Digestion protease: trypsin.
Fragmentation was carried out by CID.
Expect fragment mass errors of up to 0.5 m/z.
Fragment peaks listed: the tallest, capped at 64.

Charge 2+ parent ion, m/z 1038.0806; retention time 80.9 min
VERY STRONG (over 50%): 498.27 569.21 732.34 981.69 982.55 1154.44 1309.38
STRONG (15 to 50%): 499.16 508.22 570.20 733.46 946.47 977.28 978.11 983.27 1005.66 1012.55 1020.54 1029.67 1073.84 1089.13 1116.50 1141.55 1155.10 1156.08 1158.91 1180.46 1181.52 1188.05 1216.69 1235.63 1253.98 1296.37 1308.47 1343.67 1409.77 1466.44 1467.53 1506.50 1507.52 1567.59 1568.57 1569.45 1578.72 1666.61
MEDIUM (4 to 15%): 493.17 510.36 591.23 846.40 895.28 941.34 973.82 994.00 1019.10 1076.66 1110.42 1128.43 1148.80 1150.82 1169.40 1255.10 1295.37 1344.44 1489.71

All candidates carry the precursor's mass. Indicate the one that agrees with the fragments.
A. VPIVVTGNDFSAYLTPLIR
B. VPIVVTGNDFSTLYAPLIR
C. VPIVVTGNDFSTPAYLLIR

The answer is B. Series b and y, matched ions: 12 for A, 15 for B and 11 for C.

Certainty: 0.98
Fragment matches: 498.27: y4; 499.16: y4 13C; 508.22: b5; 569.21: y5; 570.20: y5 13C; 591.23: b6-H2O; 732.34: y6; 733.46: y6 13C; 895.28: b9; 946.47: y8; 1180.46: y10; 1295.37: y11; 1343.67: b13; 1409.77: y12; 1466.44: y13; 1489.71: b14-NH3; 1506.50: b14; 1567.59: y14; 1568.57: y14 13C; 1666.61: y15